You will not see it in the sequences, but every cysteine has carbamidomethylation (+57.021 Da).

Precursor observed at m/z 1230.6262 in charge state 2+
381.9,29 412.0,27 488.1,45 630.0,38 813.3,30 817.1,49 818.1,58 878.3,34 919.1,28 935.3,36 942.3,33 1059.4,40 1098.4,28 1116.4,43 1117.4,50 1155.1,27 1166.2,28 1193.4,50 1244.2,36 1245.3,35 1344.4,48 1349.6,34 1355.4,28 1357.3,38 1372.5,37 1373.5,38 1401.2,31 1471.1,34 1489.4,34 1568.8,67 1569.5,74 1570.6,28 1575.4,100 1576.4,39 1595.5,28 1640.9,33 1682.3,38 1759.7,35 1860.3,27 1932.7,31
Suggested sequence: SEAELATALSDKQGLETEVAELR
Est. probability: 0.90
Formula: C103H174N28O41; Mass error: -0.5 ppm; Intensity explained: 20%; Bonds covered: 5 of 22; Protein match: Lamin-B2 (Lmnb2, P21619); Protein positions: 137-159; Neutral mass: 2459.238 Da
Assigned peaks:
381.9,29 [?] 412.0,27 [?] 488.1,45 [y4+] 630.0,38 [?] 813.3,30 [?] 817.1,49 [y7+] 818.1,58 [?] 878.3,34 [?] 919.1,28 [?] 935.3,36 [?] 942.3,33 [?] 1059.4,40 [y9+] 1098.4,28 [y10-H2O+] 1116.4,43 [y10+] 1117.4,50 [?] 1155.1,27 [?] 1166.2,28 [?] 1193.4,50 [?] 1244.2,36 [?] 1245.3,35 [?] 1344.4,48 [b13+] 1349.6,34 [?] 1355.4,28 [y12-NH3+] 1357.3,38 [?] 1372.5,37 [y12+] 1373.5,38 [?] 1401.2,31 [?] 1471.1,34 [?] 1489.4,34 [?] 1568.8,67 [?] 1569.5,74 [?] 1570.6,28 [?] 1575.4,100 [?] 1576.4,39 [?] 1595.5,28 [?] 1640.9,33 [?] 1682.3,38 [?] 1759.7,35 [?] 1860.3,27 [?] 1932.7,31 [?]

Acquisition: Source organism: Mus musculus. The proteins were cleaved with trypsin. The experiment used LTQ Orbitrap Velos as its mass spectrometer. MS2 resolution: low (0.5 m/z tolerance).